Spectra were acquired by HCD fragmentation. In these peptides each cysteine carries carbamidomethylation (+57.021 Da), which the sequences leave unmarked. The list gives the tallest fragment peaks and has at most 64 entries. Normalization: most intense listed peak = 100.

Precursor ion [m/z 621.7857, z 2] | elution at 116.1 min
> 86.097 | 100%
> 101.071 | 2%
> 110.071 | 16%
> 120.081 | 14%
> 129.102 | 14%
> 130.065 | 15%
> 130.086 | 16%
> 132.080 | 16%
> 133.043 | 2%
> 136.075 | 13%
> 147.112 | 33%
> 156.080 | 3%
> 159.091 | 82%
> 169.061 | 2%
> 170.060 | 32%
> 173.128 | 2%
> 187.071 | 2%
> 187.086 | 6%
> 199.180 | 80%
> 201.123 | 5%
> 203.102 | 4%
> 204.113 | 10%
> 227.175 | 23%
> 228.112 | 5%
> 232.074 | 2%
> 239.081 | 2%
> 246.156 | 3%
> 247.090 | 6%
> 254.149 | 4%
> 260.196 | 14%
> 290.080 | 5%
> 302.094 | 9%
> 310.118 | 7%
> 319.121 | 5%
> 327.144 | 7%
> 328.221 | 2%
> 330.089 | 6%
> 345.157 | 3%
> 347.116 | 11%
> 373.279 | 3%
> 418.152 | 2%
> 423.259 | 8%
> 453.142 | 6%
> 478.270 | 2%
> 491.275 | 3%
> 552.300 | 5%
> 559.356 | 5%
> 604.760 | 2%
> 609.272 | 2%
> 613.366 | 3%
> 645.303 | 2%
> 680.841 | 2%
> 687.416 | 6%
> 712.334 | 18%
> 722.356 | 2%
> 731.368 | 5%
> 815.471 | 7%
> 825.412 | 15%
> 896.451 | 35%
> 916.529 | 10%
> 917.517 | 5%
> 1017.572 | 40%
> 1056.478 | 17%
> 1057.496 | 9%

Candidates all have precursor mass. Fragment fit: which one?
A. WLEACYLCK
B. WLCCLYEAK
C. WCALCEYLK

C; WCALCEYLK. Number of matched b and y ions: 2 for A, 2 for B and 10 for C.

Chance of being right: 99%
What each peak is: 86.097 is immonium L/I, 129.102 is y1-H2O, 130.086 is y1-NH3, 133.043 is immonium C(cam), 136.075 is immonium Y, 147.112 is y1, 159.091 is immonium W, 232.074 is internal-CA, 260.196 is y2, 290.080 is internal-CE, 319.121 is a2, 345.157 is internal-CAL, 347.116 is b2, 418.152 is b3, 423.259 is y3, 453.142 is internal-CEY, 552.300 is y4, 712.334 is y5, 825.412 is y6, 896.451 is y7, 1056.478 is y8